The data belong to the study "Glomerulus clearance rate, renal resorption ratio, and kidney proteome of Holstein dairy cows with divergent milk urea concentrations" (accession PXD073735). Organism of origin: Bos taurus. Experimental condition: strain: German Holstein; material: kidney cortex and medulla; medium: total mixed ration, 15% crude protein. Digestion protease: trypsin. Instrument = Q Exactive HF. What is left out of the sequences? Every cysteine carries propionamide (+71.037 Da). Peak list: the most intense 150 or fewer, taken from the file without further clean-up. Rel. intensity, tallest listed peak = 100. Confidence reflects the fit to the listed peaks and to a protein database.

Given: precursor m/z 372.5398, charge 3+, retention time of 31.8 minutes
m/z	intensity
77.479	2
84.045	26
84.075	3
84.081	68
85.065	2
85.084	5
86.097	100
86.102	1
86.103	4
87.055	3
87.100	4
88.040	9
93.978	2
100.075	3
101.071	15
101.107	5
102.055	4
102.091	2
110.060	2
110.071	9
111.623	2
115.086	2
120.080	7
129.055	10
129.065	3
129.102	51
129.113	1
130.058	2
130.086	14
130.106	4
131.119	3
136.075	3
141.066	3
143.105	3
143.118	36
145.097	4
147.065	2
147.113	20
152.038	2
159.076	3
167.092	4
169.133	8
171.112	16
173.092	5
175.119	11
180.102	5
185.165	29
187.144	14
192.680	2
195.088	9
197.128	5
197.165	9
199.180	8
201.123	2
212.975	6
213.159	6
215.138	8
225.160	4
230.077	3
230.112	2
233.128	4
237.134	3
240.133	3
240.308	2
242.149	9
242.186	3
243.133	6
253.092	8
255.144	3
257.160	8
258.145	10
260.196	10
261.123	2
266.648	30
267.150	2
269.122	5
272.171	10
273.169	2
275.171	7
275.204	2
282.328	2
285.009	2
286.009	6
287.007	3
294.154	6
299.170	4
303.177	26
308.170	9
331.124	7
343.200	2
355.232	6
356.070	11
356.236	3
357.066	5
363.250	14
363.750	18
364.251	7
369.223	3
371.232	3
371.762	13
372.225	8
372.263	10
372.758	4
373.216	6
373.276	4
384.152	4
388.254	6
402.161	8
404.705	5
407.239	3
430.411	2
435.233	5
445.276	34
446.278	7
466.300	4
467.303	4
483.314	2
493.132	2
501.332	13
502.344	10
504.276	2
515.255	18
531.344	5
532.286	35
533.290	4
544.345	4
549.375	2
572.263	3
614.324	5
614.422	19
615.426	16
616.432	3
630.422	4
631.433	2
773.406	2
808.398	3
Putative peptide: GIATNDVGIQK
Assignment confidence: 99%
PTMs: none; Elemental formula: C47H82N14O17; Bond coverage: 8 of 10; From protein: Electron transfer flavoprotein-ubiquinone oxidoreductase, mitochondrial (ETFDH, Q2KIG0); Location: 213-223; Order not shown by the fragments: G1-I2, N5-D6
Fragment ions:
147.11  y1
275.17  y2
388.25  y3
445.28  y4
544.35  y5
773.41  y7
171.11  b2
242.15  b3
343.20  b4
572.26  b6
129.10  y1-H2O
130.09  y1-NH3
257.16  y2-H2O
258.15  y2-NH3
143.12  a2
299.17  internal-GIQ
331.12  internal-TND
402.16  internal-ATND
84.05  imm Q-NH3
84.08  imm K-NH3
86.10  imm L/I
87.06  imm N
88.04  imm D
101.07  imm Q
101.11  imm K
85.08  imm K-NH3 M+1
446.28  y4 M+1